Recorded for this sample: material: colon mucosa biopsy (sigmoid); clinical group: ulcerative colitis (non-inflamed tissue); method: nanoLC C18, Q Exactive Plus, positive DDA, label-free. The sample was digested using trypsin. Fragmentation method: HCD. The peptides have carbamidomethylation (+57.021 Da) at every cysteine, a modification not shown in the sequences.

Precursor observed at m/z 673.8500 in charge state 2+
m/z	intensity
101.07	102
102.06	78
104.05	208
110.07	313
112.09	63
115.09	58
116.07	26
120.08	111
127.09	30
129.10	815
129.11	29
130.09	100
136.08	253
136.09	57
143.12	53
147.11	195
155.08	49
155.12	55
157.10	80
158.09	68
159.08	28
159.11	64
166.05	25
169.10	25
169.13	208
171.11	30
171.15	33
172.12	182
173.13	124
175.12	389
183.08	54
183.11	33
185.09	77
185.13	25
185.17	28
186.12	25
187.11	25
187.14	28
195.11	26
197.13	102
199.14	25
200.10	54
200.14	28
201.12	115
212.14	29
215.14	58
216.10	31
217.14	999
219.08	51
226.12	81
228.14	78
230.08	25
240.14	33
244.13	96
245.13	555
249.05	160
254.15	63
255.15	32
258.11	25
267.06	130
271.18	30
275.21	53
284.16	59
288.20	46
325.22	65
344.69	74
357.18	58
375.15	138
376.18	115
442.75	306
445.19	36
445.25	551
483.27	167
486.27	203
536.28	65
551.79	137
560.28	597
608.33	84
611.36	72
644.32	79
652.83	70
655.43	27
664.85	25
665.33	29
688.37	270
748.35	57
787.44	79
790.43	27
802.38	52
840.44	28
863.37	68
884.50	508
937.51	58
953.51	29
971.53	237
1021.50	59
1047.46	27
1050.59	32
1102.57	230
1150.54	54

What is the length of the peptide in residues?
Its length is 12 residues.

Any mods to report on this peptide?
Modified: yes (deamidation on N8).

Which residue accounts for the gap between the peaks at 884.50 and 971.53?
A difference of 87.03 is observed; it matches serine (S), residue mass 87.03.

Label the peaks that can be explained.
175.12 y1 +R, 445.25 y4 +NVG, 560.28 y5 +N[+0.9840], 688.37 y6 +K, 344.69 y6^2, 787.44 y7 +V, 884.50 y8 +P, 442.75 y8^2, 971.53 y9 +S, 486.27 y9^2, 1102.57 y10 +M, 551.79 y10^2, 608.33 y11^2 +I, 245.13 b2 +MI, 376.18 b3 +M, 158.09 y1-NH3, 953.51 y9-H2O, 445.19 b4-H2O, 217.14 a2, 664.85 precursor-H2O^2, 665.33 precursor-NH3^2, 129.10 VG-CO internal, 157.10 VG internal, 169.13 PV-CO internal, 185.09 SP internal, 197.13 PV internal, 219.08 MS internal, 230.08 N[+0.9840]N internal, 244.13 KN[+0.9840] internal, 284.16 SPV internal, 325.22 PVK internal, 104.05 Imm-M, 112.09 Imm-R-NH3, 129.11 Imm-R

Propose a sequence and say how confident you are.
MIMSPVKN[+0.9840]NVGR, 98%

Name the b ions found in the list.
b2 and b3.

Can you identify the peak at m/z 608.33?
Ion y11^2 is the peak at m/z 608.33: the last 11 residues (IMSPVKNNVGR), charge 2+.

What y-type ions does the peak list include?
y1, y4, y5, y6, y7, y8, y9, y10 and y11.

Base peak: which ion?
That's a2 at m/z 217.14, in other words the first 2 residues (MI), charge 1+, minus CO.